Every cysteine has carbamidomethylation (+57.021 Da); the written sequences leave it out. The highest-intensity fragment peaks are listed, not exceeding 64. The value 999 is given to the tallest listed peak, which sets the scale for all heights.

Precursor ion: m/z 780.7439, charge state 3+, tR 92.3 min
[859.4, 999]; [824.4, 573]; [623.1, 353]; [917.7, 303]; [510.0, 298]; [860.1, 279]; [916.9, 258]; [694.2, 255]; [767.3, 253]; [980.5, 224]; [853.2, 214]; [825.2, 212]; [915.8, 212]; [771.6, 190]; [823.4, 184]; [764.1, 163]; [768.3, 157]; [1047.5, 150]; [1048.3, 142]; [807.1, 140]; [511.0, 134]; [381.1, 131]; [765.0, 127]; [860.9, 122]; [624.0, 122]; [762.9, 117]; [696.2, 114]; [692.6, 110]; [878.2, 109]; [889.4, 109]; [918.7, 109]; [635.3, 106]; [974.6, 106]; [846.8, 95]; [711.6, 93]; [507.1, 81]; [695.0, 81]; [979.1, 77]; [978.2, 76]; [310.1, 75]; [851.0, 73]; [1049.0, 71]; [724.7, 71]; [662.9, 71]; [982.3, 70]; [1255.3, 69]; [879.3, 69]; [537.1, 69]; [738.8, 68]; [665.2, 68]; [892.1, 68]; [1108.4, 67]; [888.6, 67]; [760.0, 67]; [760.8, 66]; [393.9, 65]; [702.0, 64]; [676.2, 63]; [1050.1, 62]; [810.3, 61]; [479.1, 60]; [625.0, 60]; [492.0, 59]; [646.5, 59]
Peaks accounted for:
381.1,y3 +M(+15.99)SK
510.0,y4 +E
623.1,y5 +L
694.2,y6 +A
807.1,y7 +I
696.2,y13++
724.7,y14++ +G
853.2,y17++ +GEA
889.4,y18++ +A
917.7,y19++ +G
1047.5,y21++ +FL
393.9,b3 +FVF
507.1,b4 +L
635.3,b6 +GA
892.1,b9 +GEA
767.3,b16++
824.4,b17++ +I
859.4,b18++ +A
915.8,b19++ +L
980.5,b20++ +E
492.0,y4-H2O
676.2,y6-H2O
479.1,a4
511.0,y4 isotope
624.0,y5 isotope
695.0,y6 isotope
Interpretation: FVFLGAGEAGTGIAELIALEM(+15.99)SK [99%]
Mods: oxidation on M21
Chemical formula: C106H170N24O33S
Monoisotopic mass: 2339.2083 Da
Error: +0.7 ppm
Cleavages seen: 12 of 22
Observed mass: 2339.210 Da

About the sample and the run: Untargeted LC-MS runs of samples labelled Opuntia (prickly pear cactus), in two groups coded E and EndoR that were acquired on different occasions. Proteins were subjected to digestion with trypsin. Fragmentation = CID. MS2 resolution: low (0.5 m/z tolerance).